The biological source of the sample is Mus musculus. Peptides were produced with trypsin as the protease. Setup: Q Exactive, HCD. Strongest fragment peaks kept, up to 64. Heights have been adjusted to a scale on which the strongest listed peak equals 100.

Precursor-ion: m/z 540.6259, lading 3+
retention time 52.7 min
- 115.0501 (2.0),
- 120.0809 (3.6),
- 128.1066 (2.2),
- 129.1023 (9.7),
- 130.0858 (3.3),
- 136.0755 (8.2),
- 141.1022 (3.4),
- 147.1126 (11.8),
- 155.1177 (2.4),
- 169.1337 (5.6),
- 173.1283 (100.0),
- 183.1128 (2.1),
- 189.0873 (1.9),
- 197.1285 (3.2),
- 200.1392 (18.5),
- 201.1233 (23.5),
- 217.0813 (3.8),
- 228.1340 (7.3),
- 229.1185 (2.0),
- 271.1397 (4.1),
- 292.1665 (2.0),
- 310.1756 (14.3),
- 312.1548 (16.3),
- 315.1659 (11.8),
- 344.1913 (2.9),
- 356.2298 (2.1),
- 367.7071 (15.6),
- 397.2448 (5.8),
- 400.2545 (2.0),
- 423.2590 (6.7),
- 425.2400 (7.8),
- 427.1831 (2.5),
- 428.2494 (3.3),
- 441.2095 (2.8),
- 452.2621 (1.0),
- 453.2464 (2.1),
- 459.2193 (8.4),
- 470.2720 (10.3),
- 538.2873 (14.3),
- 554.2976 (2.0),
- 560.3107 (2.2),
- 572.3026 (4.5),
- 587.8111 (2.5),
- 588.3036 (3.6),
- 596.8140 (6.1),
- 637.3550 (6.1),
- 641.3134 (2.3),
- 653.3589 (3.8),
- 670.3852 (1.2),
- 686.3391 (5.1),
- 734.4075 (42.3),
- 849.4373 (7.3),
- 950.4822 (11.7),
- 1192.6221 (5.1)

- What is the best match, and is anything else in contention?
  SLNIK[+114.0429]TDPVDIYK
Confidence in the match: 99%

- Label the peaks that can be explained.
  147.11,y1
310.18,y2
423.26,y3
538.29,y4
637.36,y5
734.41,y6
367.71,y6 2+
849.44,y7
950.48,y8
1192.62,y9
596.81,y9 2+
653.36,y10 2+
201.12,b2
315.17,b3
428.25,b4
670.39,b5
129.10,y1-H2O
130.09,y1-NH3
292.17,y2-H2O
587.81,y9-H2O 2+
588.30,y9-NH3 2+
183.11,b2-H2O
173.13,a2
400.25,a4
169.13,internal PV-CO
189.09,internal TD-CO
197.13,internal PV
200.14,internal LN-CO
217.08,internal TD
228.13,internal LN
229.12,internal DI
312.15,internal DPV
344.19,internal K[+114.0429]T
356.23,internal IK[+114.0429]
425.24,internal PVDI
427.18,internal DPVD
441.21,internal K[+114.0429]TD-H2O
459.22,internal K[+114.0429]TD
470.27,internal NIK[+114.0429]
572.30,internal IK[+114.0429]TD
136.08,Imm-Y